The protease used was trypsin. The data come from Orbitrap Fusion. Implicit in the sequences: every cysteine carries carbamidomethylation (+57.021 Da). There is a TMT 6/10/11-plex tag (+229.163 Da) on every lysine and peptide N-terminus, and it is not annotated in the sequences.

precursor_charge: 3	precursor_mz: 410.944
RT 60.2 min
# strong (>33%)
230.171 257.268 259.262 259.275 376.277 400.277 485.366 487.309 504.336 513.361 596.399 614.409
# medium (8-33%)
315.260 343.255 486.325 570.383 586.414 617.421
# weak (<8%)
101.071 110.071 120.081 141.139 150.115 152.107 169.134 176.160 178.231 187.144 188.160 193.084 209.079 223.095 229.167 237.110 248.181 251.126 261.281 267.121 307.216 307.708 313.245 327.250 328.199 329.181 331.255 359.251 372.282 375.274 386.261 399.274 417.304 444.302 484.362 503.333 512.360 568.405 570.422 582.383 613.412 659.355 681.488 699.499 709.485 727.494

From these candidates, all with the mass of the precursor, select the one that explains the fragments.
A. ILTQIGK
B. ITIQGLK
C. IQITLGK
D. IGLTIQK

Choose D, IGLTIQK.

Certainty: 99%
Assigned peaks: 101.07 (imm(Q)); 230.17 (cleaved tag); 315.26 (a1); 343.26 (b1); 359.25 (y1-NH3); 372.28 (a2); 376.28 (y1); 400.28 (b2); 485.37 (a3); 486.33 (y2-H2O); 487.31 (y2-NH3); 504.34 (y2); 513.36 (b3); 586.41 (a4); 596.40 (b4-H2O); 614.41 (b4); 617.42 (y3); 699.50 (a5); 709.49 (b5-H2O); 727.49 (b5)